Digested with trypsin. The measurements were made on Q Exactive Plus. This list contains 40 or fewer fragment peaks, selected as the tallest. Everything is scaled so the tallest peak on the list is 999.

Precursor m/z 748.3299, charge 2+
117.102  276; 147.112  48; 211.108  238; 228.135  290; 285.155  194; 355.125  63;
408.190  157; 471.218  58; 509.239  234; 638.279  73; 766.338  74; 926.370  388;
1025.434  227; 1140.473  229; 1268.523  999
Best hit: VQGADVC(cam)QETC(cam)TK
Confidence: 99%
Modified residues: carbamidomethylation on C7 and carbamidomethylation on C11
Monoisotopic mass: 1494.6443 Da
Matched intensity: 90%
Backbone bonds with an ion: 10 of 12
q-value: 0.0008
Order not shown by the fragments: V1-Q2, C11-T12
Marked peaks: 147.112 y1; 408.190 y3; 509.239 y4; 638.279 y5; 766.338 y6; 926.370 y7; 1025.434 y8; 1140.473 y9; 1268.523 y11; 228.135 b2; 285.155 b3; 471.218 b5; 211.108 b2-NH3